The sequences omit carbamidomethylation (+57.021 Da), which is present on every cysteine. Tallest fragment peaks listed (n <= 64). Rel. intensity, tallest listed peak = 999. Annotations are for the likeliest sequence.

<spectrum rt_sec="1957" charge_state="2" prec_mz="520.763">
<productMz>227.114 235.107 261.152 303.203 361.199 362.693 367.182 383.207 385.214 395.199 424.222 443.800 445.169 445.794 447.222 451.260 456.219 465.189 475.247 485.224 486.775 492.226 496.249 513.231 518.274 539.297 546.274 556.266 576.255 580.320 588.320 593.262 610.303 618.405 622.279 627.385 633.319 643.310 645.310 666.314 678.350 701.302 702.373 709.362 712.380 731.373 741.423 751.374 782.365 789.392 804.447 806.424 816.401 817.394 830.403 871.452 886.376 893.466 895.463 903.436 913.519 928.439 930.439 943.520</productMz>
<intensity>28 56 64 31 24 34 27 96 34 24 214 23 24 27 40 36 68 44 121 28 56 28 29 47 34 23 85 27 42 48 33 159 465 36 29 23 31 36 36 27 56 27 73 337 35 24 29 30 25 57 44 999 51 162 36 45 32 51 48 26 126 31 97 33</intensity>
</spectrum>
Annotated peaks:
806.424	y6
610.303	y4
709.362	y5
424.222	y3
593.262	y4-NH3
383.207	int PVW
546.274	int PVWY
261.152	y2
789.392	y6-NH3
235.107	b2
893.466	y7
447.222	y7++
395.199	y6-NH3++
Rank 1: FSPVWYNK
Assignment confidence: 0.99
Monoisotopic mass: 1039.5127 Da
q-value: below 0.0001
Protein: Phosphatidylglycerol lysyltransferase (SAMN05444388_104400, A0A1M5N2N8)
Residues: 845-852
Organism: Flavobacterium johnsoniae
Neutral mass: 1039.511 Da
Order taken from the database: N7-K8

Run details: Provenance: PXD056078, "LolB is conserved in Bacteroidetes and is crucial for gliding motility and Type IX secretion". Sample species: Flavobacterium johnsoniae. Enzymatic digestion was performed using trypsin. The instrument in this experiment was timsTOF Pro.